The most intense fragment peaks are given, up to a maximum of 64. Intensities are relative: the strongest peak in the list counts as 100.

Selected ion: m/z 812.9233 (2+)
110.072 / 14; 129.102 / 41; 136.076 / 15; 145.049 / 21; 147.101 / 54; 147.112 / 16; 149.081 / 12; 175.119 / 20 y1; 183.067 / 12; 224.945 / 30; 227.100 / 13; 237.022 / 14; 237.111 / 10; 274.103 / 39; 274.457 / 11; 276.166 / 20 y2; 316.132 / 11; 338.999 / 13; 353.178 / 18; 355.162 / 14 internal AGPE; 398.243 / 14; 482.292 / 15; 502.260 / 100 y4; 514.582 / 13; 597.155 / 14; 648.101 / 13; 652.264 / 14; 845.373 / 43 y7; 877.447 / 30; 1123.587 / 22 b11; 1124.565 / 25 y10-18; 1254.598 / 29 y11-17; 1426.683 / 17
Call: KAGPELLAPMDPETR (confidence 0.90)
Molecular formula: C70H117N19O23S | Theoretical neutral mass: 1623.8290 Da | Bonds covered: 4 of 14 | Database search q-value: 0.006 | Organism: Chlamydomonas reinhardtii | Neutral mass: 1623.832 Da | Residues whose order the peaks leave open: K1-A8, P9-D11, P12-E13

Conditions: This sample is of Chlamydomonas reinhardtii origin. Conditions of this sample: strain: 21gr (CC-1690, mt+); genotype: wild type; material: cilia. Proteins were digested with trypsin. Measured on Q Exactive HF (HCD).